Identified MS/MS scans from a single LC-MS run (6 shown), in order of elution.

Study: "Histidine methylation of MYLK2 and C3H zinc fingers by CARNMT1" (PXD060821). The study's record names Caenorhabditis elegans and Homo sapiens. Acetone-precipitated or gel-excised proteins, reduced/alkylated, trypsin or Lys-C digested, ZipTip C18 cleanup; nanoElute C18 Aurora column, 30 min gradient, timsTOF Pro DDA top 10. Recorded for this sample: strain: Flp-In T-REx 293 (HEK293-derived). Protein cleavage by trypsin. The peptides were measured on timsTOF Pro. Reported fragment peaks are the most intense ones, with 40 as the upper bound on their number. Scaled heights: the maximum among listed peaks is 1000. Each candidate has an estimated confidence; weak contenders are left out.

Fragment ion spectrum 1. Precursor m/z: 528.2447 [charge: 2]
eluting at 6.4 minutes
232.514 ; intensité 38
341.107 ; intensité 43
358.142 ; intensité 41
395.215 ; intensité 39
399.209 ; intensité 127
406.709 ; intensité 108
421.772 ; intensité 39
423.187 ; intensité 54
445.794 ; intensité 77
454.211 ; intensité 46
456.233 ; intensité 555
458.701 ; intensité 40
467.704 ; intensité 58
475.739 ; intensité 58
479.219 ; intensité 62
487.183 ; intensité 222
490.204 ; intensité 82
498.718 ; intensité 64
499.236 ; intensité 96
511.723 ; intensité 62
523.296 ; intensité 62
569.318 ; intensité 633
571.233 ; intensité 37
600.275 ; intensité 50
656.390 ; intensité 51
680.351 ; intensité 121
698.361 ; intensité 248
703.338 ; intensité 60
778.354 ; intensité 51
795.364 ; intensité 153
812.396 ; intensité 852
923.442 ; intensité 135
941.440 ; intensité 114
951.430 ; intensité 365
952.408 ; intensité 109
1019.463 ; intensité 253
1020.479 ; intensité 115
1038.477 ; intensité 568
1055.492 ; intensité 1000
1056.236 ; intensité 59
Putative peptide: NENEIGHSR
Match confidence: 0.99
Error: -4.1 ppm
Order taken from the database: H7-R9
Ions assigned:
232.514 ; intensité 38 ?
341.107 ; intensité 43 b_3-NH3
358.142 ; intensité 41 b_3
395.215 ; intensité 39 ?
399.209 ; intensité 127 y_3
406.709 ; intensité 108 y_7(2+)
421.772 ; intensité 39 ?
423.187 ; intensité 54 ?
445.794 ; intensité 77 ?
454.211 ; intensité 46 ?
456.233 ; intensité 555 y_4
458.701 ; intensité 40 ?
467.704 ; intensité 58 ?
475.739 ; intensité 58 ?
479.219 ; intensité 62 ?
487.183 ; intensité 222 b_4
490.204 ; intensité 82 ?
498.718 ; intensité 64 ?
499.236 ; intensité 96 ?
511.723 ; intensité 62 ?
523.296 ; intensité 62 ?
569.318 ; intensité 633 y_5
571.233 ; intensité 37 ?
600.275 ; intensité 50 ?
656.390 ; intensité 51 ?
680.351 ; intensité 121 y_6-H2O
698.361 ; intensité 248 y_6
703.338 ; intensité 60 ?
778.354 ; intensité 51 ?
795.364 ; intensité 153 y_7-NH3
812.396 ; intensité 852 y_7
923.442 ; intensité 135 y_8-H2O
941.440 ; intensité 114 y_8
951.430 ; intensité 365 ?
952.408 ; intensité 109 ?
1019.463 ; intensité 253 ?
1020.479 ; intensité 115 ?
1038.477 ; intensité 568 ?
1055.492 ; intensité 1000 precursor
1056.236 ; intensité 59 ?

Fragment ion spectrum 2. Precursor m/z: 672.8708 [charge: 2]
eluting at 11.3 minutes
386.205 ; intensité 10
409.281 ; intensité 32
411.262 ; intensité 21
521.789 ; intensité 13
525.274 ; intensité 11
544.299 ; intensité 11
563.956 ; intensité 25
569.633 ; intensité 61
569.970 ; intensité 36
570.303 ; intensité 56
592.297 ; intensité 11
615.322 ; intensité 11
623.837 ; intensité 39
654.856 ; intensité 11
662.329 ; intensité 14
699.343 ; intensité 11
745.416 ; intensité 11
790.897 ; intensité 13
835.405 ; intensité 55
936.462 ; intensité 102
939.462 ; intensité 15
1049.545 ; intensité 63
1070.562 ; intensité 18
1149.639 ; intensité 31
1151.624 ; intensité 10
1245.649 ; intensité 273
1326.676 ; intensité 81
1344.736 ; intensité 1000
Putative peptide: VPVITSSKEEQK
Match confidence: 0.90
Error: -1.9 ppm
Order taken from the database: P2-V3, S6-E10, Q11-K12
Ions assigned:
386.205 ; intensité 10 y_3-H2O
409.281 ; intensité 32 b_4
411.262 ; intensité 21 ?
521.789 ; intensité 13 ?
525.274 ; intensité 11 y_9(2+)
544.299 ; intensité 11 ?
563.956 ; intensité 25 ?
569.633 ; intensité 61 ?
569.970 ; intensité 36 ?
570.303 ; intensité 56 ?
592.297 ; intensité 11 ?
615.322 ; intensité 11 ?
623.837 ; intensité 39 ?
654.856 ; intensité 11 ?
662.329 ; intensité 14 ?
699.343 ; intensité 11 ?
745.416 ; intensité 11 ?
790.897 ; intensité 13 ?
835.405 ; intensité 55 y_7
936.462 ; intensité 102 y_8
939.462 ; intensité 15 ?
1049.545 ; intensité 63 y_9
1070.562 ; intensité 18 b_10
1149.639 ; intensité 31 ?
1151.624 ; intensité 10 ?
1245.649 ; intensité 273 y_11
1326.676 ; intensité 81 ?
1344.736 ; intensité 1000 precursor

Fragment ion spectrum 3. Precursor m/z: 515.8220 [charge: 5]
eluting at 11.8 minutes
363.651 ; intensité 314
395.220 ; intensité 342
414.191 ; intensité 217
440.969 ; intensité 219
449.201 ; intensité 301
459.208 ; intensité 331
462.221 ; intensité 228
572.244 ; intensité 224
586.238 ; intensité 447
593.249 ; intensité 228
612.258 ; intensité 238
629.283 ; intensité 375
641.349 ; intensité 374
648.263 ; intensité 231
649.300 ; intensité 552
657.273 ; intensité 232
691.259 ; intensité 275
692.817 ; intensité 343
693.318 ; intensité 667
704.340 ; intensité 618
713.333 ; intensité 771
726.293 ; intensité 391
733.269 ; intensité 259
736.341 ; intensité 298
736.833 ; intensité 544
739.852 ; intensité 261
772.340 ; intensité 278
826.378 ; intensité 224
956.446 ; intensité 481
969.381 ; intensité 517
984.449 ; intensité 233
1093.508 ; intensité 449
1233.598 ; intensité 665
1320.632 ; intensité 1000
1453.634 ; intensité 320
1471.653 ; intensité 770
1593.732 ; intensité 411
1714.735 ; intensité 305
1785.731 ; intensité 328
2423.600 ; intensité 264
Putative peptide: GM[Oxidation]GGHGYGGAGDASSGFHGGHFVHM[Oxidation]R
Match confidence: 0.90
Error: +2.7 ppm
Order taken from the database: G1-G8, G9-A10, G11-A13, G19-V23, H24-R26
Ions assigned:
363.651 ; intensité 314 ?
395.220 ; intensité 342 ?
414.191 ; intensité 217 y_10(3+)
440.969 ; intensité 219 ?
449.201 ; intensité 301 ?
459.208 ; intensité 331 y_3
462.221 ; intensité 228 y_12(3+)
572.244 ; intensité 224 y_16(3+)
586.238 ; intensité 447 ?
593.249 ; intensité 228 ?
612.258 ; intensité 238 ?
629.283 ; intensité 375 ?
641.349 ; intensité 374 y_5-CH4SO
648.263 ; intensité 231 ?
649.300 ; intensité 552 y_11(2+)
657.273 ; intensité 232 ?
691.259 ; intensité 275 ?
692.817 ; intensité 343 y_12(2+)
693.318 ; intensité 667 ?
704.340 ; intensité 618 ?
713.333 ; intensité 771 ?
726.293 ; intensité 391 b_9-CH4SO
733.269 ; intensité 259 b_8
736.341 ; intensité 298 y_13(2+)
736.833 ; intensité 544 ?
739.852 ; intensité 261 ?
772.340 ; intensité 278 ?
826.378 ; intensité 224 ?
956.446 ; intensité 481 y_8
969.381 ; intensité 517 b_12-CH4SO
984.449 ; intensité 233 ?
1093.508 ; intensité 449 y_9
1233.598 ; intensité 665 y_11-CH4SO
1320.632 ; intensité 1000 y_12-CH4SO
1453.634 ; intensité 320 y_13-H2O
1471.653 ; intensité 770 y_13
1593.732 ; intensité 411 ?
1714.735 ; intensité 305 y_16
1785.731 ; intensité 328 ?
2423.600 ; intensité 264 ?

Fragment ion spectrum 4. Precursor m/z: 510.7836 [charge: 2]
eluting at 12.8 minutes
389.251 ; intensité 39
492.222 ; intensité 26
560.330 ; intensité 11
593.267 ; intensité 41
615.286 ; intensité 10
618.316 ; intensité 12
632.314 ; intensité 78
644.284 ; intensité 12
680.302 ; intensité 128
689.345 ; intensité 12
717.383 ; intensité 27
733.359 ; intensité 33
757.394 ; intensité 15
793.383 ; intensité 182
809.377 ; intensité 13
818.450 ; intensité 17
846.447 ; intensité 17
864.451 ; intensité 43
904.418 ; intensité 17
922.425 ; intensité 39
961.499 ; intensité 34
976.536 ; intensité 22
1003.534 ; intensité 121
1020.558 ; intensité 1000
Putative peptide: RFVNDTLR
Match confidence: 0.90
Error: +1.4 ppm
Order taken from the database: N4-D5
Ions assigned:
389.251 ; intensité 39 y_3
492.222 ; intensité 26 ?
560.330 ; intensité 11 ?
593.267 ; intensité 41 ?
615.286 ; intensité 10 b_5-NH3
618.316 ; intensité 12 y_5
632.314 ; intensité 78 b_5
644.284 ; intensité 12 ?
680.302 ; intensité 128 ?
689.345 ; intensité 12 ?
717.383 ; intensité 27 y_6
733.359 ; intensité 33 b_6
757.394 ; intensité 15 ?
793.383 ; intensité 182 ?
809.377 ; intensité 13 ?
818.450 ; intensité 17 a_7
846.447 ; intensité 17 b_7
864.451 ; intensité 43 y_7
904.418 ; intensité 17 ?
922.425 ; intensité 39 ?
961.499 ; intensité 34 ?
976.536 ; intensité 22 ?
1003.534 ; intensité 121 ?
1020.558 ; intensité 1000 precursor

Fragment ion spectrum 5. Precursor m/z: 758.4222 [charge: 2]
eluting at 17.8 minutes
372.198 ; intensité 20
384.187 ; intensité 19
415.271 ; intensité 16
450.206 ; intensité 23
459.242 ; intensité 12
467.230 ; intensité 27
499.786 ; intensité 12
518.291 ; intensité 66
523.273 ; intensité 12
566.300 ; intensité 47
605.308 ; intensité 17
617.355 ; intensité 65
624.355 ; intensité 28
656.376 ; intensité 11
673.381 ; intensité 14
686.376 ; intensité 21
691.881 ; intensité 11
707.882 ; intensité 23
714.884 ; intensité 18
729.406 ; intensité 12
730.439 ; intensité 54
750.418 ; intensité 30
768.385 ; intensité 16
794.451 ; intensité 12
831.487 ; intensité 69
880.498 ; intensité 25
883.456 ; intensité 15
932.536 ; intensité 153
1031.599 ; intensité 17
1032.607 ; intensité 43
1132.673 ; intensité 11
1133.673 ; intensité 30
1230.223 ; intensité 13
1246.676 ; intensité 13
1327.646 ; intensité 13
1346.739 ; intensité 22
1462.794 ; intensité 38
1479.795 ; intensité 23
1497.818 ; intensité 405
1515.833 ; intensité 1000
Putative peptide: LQDQVTTSLELLR
Match confidence: 0.90
Error: -0.4 ppm
Order taken from the database: L1-Q4, S8-R13
Ions assigned:
372.198 ; intensité 20 ?
384.187 ; intensité 19 ?
415.271 ; intensité 16 ?
450.206 ; intensité 23 ?
459.242 ; intensité 12 ?
467.230 ; intensité 27 b_4-H2O
499.786 ; intensité 12 ?
518.291 ; intensité 66 ?
523.273 ; intensité 12 ?
566.300 ; intensité 47 b_5-H2O
605.308 ; intensité 17 ?
617.355 ; intensité 65 ?
624.355 ; intensité 28 ?
656.376 ; intensité 11 ?
673.381 ; intensité 14 ?
686.376 ; intensité 21 ?
691.881 ; intensité 11 ?
707.882 ; intensité 23 ?
714.884 ; intensité 18 ?
729.406 ; intensité 12 ?
730.439 ; intensité 54 y_6
750.418 ; intensité 30 ?
768.385 ; intensité 16 b_7-H2O
794.451 ; intensité 12 ?
831.487 ; intensité 69 y_7
880.498 ; intensité 25 ?
883.456 ; intensité 15 ?
932.536 ; intensité 153 y_8
1031.599 ; intensité 17 y_9
1032.607 ; intensité 43 ?
1132.673 ; intensité 11 ?
1133.673 ; intensité 30 ?
1230.223 ; intensité 13 ?
1246.676 ; intensité 13 ?
1327.646 ; intensité 13 ?
1346.739 ; intensité 22 ?
1462.794 ; intensité 38 ?
1479.795 ; intensité 23 ?
1497.818 ; intensité 405 ?
1515.833 ; intensité 1000 precursor

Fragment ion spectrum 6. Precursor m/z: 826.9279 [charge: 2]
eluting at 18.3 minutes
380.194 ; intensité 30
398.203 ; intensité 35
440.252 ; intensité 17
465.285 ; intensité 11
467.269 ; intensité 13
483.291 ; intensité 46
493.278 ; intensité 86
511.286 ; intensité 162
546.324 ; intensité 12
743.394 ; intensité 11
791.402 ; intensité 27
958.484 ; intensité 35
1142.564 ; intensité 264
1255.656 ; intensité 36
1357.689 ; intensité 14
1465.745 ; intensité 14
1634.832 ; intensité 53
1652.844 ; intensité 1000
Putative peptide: APQTLPSPEADALAGSK
Match confidence: 0.90
Error: -0.3 ppm
Order taken from the database: P2-T4, P6-S7, P8-D11, A12-K17
Ions assigned:
380.194 ; intensité 30 b_4-H2O
398.203 ; intensité 35 b_4
440.252 ; intensité 17 internal PQTL
465.285 ; intensité 11 ?
467.269 ; intensité 13 ?
483.291 ; intensité 46 a_5
493.278 ; intensité 86 b_5-H2O
511.286 ; intensité 162 b_5
546.324 ; intensité 12 y_6
743.394 ; intensité 11 ?
791.402 ; intensité 27 y_16(2+)
958.484 ; intensité 35 y_10
1142.564 ; intensité 264 y_12
1255.656 ; intensité 36 y_13
1357.689 ; intensité 14 ?
1465.745 ; intensité 14 ?
1634.832 ; intensité 53 ?
1652.844 ; intensité 1000 precursor